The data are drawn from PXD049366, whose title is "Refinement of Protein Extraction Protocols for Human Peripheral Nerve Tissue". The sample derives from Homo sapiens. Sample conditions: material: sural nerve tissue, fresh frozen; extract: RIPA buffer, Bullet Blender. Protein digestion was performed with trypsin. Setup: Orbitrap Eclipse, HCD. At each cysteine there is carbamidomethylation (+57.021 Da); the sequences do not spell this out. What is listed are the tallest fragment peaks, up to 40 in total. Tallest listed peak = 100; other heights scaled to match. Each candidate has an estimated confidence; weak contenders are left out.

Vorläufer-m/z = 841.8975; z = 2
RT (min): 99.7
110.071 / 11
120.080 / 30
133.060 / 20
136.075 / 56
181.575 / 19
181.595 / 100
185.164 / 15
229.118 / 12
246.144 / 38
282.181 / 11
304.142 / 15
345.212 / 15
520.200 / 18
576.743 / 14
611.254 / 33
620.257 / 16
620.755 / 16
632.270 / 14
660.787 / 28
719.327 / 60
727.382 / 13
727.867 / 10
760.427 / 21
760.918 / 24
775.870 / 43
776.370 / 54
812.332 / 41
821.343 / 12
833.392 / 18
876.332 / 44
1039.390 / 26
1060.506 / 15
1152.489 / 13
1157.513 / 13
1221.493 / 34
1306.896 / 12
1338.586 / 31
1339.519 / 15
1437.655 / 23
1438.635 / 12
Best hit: RM[Oxidation]PCAEDYLSVVLN
ID confidence: high
Chemical formula: C71H115N19O24S2 | Monoisotopic mass: 1681.7804 Da | Precursor error: +0.0 ppm | Explained intensity: 67% | Cleavages seen: 9 of 13 | From protein: Albumin (ALB, P02768) | Residues: 469-482 | Species: Homo sapiens | Neutral mass: 1681.780 Da | Peptide ends: one end was not made by the enzyme | Stretches of unproven order: R1-M2, P3-A5, E6-D7
Peak labels:
ion	m/z
y(1)	133.060
y(2)	246.144
y(3)	345.212
b(2)	304.142
b(5)	632.270
b(7)	876.332
b(8)	1039.390
b(8)^2	520.200
b(9)	1152.489
b(9)^2	576.743
b(10)^2	620.257
b(11)	1338.586
b(12)	1437.655
b(12)^2	719.327
b(13)^2	775.870
y(2)-NH3	229.118
b(7)-CH4SO	812.332
b(10)-H2O	1221.493
b(10)-H2O^2	611.254
b(11)-H2O^2	660.787
precursor-NH3^2	833.392
imm. Y	136.075
b(10)^2 isotope	620.755
b(13)^2 isotope	776.370